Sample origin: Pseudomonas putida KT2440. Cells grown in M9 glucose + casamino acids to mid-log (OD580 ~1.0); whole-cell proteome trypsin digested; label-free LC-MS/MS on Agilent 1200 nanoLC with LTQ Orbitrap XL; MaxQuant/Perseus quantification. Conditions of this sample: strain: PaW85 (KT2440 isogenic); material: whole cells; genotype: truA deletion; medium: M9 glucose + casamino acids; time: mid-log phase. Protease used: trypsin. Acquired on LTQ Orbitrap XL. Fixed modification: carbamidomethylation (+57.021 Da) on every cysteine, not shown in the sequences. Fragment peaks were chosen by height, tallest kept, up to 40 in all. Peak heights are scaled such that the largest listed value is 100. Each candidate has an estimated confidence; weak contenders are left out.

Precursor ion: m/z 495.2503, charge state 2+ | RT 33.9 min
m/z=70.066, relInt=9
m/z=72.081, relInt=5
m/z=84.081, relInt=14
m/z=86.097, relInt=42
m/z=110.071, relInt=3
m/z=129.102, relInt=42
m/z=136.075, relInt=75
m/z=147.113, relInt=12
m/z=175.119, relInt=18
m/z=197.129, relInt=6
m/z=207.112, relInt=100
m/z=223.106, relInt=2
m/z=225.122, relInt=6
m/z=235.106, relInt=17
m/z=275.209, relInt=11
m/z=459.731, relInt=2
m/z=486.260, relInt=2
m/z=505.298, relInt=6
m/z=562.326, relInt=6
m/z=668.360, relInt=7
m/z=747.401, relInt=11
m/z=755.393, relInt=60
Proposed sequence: AYSYTEKK
Estimated probability: 99%
Modifications: none
Elemental formula: C45H68N10O15
Calculated monoisotopic mass: 988.4866 Da
Precursor error: -0.5 ppm
Source protein: DNA-directed RNA polymerase subunit beta (rpoB, Q88QP2)
Location: 2-9
Organism: Pseudomonas putida
Explained peaks: 207.11 -> a2, 136.08 -> imm Y, 755.39 -> y6, 129.10 -> y1-H2O, 235.11 -> b2, 84.08 -> imm K-NH3, 147.11 -> y1, 275.21 -> y2, 668.36 -> y5, 505.30 -> y4, 459.73 -> y7 2+